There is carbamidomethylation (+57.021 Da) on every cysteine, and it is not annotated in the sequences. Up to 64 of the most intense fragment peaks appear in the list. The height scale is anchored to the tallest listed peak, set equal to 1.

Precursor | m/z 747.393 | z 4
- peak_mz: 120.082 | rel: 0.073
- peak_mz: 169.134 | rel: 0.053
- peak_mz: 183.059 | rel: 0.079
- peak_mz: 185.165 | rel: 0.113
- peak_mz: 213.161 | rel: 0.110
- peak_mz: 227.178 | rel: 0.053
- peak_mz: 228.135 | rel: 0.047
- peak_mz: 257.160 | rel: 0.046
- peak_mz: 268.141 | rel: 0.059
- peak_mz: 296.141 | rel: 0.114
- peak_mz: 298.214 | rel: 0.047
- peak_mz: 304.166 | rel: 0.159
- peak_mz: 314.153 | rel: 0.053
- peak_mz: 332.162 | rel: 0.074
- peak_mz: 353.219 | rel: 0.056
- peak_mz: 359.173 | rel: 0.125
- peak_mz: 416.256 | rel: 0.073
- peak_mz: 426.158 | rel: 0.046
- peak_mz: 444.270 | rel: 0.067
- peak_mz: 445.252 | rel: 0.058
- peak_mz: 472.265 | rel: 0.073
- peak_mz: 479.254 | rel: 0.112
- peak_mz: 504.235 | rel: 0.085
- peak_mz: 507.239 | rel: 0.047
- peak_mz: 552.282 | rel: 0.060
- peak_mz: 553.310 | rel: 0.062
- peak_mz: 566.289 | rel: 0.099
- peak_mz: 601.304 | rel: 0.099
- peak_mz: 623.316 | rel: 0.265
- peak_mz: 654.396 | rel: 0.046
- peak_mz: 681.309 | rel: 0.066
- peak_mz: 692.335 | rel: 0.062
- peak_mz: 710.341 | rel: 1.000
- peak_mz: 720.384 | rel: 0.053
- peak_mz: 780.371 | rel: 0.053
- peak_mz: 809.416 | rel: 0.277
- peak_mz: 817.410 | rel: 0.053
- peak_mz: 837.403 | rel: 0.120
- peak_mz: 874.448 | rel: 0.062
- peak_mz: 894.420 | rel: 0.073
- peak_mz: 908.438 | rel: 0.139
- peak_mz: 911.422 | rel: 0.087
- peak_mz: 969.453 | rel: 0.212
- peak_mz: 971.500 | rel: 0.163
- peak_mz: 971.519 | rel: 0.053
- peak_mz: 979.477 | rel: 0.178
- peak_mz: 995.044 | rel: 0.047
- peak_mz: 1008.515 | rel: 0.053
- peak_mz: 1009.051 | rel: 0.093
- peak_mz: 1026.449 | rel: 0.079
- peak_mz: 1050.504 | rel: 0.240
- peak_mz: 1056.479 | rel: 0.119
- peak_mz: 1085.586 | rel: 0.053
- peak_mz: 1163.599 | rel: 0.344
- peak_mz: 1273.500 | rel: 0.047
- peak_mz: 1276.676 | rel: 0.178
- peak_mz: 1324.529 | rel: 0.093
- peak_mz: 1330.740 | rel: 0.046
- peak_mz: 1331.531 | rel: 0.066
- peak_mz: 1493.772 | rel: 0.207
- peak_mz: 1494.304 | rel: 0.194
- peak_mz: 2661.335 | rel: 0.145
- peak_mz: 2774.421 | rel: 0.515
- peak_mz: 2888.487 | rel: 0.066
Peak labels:
120.082  imm F
185.165  a2
213.161  b2
416.256  y3
553.310  y4
874.448  y7
971.500  y8
1008.515  b18++
1085.586  b20++
1330.740  y11
1493.772  precursor++
2661.335  y23
2774.421  y24
First choice: VLIGTMVDRAEAERDVLFPGYTHLQR
Assignment confidence: 0.90
Modifications: none | Chemical formula: C132H212N38O39S | Monoisotopic mass: 2985.5495 Da | Explained intensity: 22% | Backbone bonds with an ion: 8 of 25 | Neutral mass: 2985.543 Da | Stretches of unproven order: V1-L2, G4-D15, V16-F18, Y21-T22, L24-R26

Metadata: The proteins were cleaved with trypsin.